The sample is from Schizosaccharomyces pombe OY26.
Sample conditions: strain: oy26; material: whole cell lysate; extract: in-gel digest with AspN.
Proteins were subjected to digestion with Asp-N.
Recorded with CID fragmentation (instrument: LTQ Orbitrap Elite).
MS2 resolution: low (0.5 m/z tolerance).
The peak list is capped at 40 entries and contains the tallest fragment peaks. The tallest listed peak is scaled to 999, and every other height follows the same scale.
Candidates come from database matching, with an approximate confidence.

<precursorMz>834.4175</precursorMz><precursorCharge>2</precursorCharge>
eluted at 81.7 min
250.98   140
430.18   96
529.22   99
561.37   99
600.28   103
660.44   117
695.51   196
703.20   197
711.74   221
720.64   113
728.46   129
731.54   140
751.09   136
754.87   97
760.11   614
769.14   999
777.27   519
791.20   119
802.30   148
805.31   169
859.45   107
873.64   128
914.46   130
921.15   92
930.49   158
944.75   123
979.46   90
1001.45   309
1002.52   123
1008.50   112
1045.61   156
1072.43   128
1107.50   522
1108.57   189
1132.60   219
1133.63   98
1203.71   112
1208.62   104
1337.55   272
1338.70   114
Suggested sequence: DYGEASWKAVTEKAL, probability 99%
Molecular formula: C75H114N18O25 | Precursor error: +0.1 ppm | Explained intensity: 57% | Organism: Schizosaccharomyces pombe
Matched peaks: 250.98 [a2], 430.18 [y8++], 561.37 [y5], 660.44 [y6], 695.51 [y13++], 731.54 [y7], 769.14 [b14++], 777.27 [y14++], 791.20 [b7-H2O], 859.45 [y8], 1008.50 [b9], 1045.61 [y9], 1107.50 [b10], 1108.57 [b10 isotope], 1132.60 [y10], 1133.63 [y10 isotope], 1203.71 [y11], 1208.62 [b11], 1337.55 [b12], 1338.70 [b12 isotope]